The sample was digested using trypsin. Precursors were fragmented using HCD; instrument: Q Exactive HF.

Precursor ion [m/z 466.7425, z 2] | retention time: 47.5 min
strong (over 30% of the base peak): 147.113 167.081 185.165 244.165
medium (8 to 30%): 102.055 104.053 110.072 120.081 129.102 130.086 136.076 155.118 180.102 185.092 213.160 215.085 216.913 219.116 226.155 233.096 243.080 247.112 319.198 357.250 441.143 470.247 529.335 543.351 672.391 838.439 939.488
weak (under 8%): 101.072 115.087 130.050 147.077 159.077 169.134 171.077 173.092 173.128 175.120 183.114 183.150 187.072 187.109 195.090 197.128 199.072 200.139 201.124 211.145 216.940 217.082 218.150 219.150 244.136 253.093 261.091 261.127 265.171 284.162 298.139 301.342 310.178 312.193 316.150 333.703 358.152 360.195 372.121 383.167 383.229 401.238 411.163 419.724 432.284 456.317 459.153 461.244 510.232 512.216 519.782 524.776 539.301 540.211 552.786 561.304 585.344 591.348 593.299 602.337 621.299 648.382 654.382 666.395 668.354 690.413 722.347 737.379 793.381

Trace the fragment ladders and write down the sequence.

The precursor ion at m/z 466.7425 carries charge 2+, so its neutral mass is 931.470 Da.

With water plus a proton (19.018) as the starting point, the y ladder from the C-terminus reads:
y1 147.113: +128.095 = K
y2 244.165: +97.052 = P
y3 357.250: +113.085 = L/I
y4 456.317: +99.067 = V
y5 543.351: +87.034 = S
y6 672.391: +129.040 = E
How far from the last y ion to MH+? 260.09 = a mass that would fit E + M

That gives {260.09}ESVLPK; these steps do not settle the rest. Each L may be isoleucine.

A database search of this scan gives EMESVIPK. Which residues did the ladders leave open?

The gap of 260.09 is EM, calculated 260.083.
Total: 931.468 Da calculated, 931.470 Da from the precursor.

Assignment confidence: confident
Fragment assignments: {"102.06": "a1", "104.05": "immonium M", "129.10": "y1-H2O", "130.09": "y1-NH3", "147.11": "y1", "226.16": "y2-H2O", "233.10": "a2", "243.08": "b2-H2O", "244.17": "y2", "261.09": "b2", "298.14": "int ESV-H2O", "316.15": "int ESV", "357.25": "y3", "372.12": "b3-H2O", "456.32": "y4", "459.15": "b4-H2O", "543.35": "y5", "654.38": "y6-H2O", "672.39": "y6"}
Likely interfering peptide: VIM(+15.99)VTGDHPITAK/3 at m/z 466.59, with b2 213.16, y2 218.15, y3 319.20, b3 360.20, y4 432.28, y5 529.34, y6 666.40, y8 838.44, y9 939.49